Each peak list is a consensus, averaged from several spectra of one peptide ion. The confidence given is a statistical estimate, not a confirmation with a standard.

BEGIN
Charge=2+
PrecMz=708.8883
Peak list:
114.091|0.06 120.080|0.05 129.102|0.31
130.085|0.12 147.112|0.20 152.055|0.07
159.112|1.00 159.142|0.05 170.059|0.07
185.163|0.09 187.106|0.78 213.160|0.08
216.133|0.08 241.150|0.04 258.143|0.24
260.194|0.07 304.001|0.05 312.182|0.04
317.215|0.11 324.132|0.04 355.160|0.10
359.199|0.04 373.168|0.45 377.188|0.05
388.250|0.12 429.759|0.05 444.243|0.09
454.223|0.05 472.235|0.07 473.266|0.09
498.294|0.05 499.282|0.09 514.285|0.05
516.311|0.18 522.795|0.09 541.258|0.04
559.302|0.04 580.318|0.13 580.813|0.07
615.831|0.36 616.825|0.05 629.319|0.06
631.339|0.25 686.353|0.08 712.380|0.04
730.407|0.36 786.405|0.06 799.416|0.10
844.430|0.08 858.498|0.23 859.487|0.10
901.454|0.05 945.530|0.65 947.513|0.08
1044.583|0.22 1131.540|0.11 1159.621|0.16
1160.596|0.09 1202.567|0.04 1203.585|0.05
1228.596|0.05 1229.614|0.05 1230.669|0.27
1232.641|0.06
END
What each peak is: {"129.102": "y1-H2O", "130.085": "y1-NH3", "147.112": "y1", "159.112": "a2", "187.106": "b2", "216.133": "int SK", "258.143": "b3", "260.194": "y2", "317.215": "y3", "355.160": "b4-H2O", "373.168": "b4", "388.250": "y4", "429.759": "y8(2+)", "444.243": "a5", "454.223": "b5-H2O", "472.235": "b5", "473.266": "y9(2+)", "499.282": "y5-NH3", "514.285": "y10-NH3(2+)", "516.311": "y5", "522.795": "y10(2+)", "541.258": "b6-H2O", "580.318": "y11(2+)", "580.813": "y11(2+)+i", "615.831": "y12(2+)", "631.339": "y6", "730.407": "y7", "858.498": "y8", "859.487": "y8+i", "901.454": "b9", "945.530": "y9", "1044.583": "y10", "1159.621": "y11", "1230.669": "y12"}
Proposed peptide: SVADVSKVDQAGLK, probability 0.99
Monoisotopic mass: 1415.7620 Da | Explained intensity: 80% | Cleavages seen: 12 of 13 | Source protein: PTS system glucose-specific EIICB component (ptsG, P69786) | Protein's organism: Escherichia coli | Order not shown by the fragments: S1-V2

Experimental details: The specimen is from Escherichia coli. Dissociation method: HCD.